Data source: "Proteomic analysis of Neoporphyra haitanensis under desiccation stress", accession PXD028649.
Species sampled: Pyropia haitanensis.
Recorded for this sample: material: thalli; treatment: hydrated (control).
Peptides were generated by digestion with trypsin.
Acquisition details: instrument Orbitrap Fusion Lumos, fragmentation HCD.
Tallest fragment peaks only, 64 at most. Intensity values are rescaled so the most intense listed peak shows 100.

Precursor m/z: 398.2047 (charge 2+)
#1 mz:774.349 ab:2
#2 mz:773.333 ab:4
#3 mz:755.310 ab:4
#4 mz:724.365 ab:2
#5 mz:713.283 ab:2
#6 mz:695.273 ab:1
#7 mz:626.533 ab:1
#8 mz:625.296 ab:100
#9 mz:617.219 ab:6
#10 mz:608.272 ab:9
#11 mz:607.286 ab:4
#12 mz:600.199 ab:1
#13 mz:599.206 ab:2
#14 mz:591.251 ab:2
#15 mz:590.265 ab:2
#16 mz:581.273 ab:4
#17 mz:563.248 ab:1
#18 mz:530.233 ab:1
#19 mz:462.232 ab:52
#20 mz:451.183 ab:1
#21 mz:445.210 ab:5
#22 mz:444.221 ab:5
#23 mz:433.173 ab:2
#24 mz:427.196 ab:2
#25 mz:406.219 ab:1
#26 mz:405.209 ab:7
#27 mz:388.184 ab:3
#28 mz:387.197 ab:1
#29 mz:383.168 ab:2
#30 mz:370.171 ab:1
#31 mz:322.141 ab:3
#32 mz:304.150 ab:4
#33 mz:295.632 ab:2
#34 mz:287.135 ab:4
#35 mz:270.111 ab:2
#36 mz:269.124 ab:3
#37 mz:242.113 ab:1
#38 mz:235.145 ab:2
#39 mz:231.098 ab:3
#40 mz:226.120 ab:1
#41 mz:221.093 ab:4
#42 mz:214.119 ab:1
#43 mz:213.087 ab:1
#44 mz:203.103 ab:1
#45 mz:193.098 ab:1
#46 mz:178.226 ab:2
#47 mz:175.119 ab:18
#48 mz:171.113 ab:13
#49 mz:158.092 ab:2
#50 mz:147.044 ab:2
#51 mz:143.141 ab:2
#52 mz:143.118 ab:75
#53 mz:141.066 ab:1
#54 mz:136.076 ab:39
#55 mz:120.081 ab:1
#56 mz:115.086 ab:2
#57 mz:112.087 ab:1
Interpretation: AVYGTER - 98%
Modified residues: none; Calculated monoisotopic mass: 794.3923 Da; Mass error: +3.2 ppm; Matched intensity: 85%; Backbone bonds with an ion: 5 of 6; Precursor neutral mass: 794.395 Da
Peak labels: 112.087 -> immonium R-NH3, 136.076 -> immonium Y, 143.118 -> a_2, 158.092 -> y_1-NH3, 171.113 -> b_2, 175.119 -> y_1, 193.098 -> YG-CO internal, 203.103 -> TE-CO internal, 213.087 -> TE-H2O internal, 221.093 -> YG internal, 231.098 -> TE internal, 287.135 -> y_2-NH3, 304.150 -> y_5-H2O²⁺, 322.141 -> YGT internal, 387.197 -> y_3-H2O, 388.184 -> y_3-NH3, 405.209 -> y_3, 444.221 -> y_4-H2O, 445.210 -> y_4-NH3, 451.183 -> YGTE internal, 462.232 -> y_4, 607.286 -> y_5-H2O, 608.272 -> y_5-NH3, 625.296 -> y_5, 724.365 -> y_6